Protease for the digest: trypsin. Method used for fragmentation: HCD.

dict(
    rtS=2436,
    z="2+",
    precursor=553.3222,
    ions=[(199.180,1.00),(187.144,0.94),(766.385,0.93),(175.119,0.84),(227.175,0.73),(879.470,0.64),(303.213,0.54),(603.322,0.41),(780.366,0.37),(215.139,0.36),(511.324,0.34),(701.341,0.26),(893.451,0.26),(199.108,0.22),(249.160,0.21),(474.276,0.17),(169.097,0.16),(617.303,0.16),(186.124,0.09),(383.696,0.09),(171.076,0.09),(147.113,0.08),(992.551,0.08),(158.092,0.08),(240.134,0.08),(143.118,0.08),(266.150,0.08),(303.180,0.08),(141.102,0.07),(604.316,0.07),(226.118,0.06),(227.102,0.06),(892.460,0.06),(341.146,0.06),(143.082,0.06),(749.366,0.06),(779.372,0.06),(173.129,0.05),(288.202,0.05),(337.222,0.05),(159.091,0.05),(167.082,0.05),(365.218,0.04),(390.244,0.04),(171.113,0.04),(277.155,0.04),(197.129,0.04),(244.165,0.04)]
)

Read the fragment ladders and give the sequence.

Precursor m/z = 553.3222, charge = 2+, neutral mass = 1104.630 Da.

Beginning at water plus a proton (19.018), read the y ions from the C-terminus:
y1 175.119: +156.101 = R
y2 303.213: +128.094 = K
y4 474.276: +171.063 = a mass that would fit G + N
y5 603.322: +129.046 = E
y6 766.385: +163.063 = Y
y7 879.470: +113.085 = L/I
y8 992.551: +113.081 = L/I
The gap from the last y ion to the whole peptide (MH+) is 113.09, which corresponds to L/I

That gives LLLYE[171.063]KR; these steps do not settle the rest. Read L as L or I.

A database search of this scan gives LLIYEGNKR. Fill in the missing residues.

GN accounts for the 171.063 gap (calc. 171.064).
Calculated mass 1104.629 Da; observed 1104.630 Da.

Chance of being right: 0.99
Peak identities: y1 (175.119); y2 (303.213); y4 (474.276); y5 (603.322); y6 (766.385); y6(2+) (383.696); y7 (879.470); y8 (992.551); b2 (227.175); y1-17 (158.092); a2 (199.180); internal IY-28 (249.160); internal IY (277.155)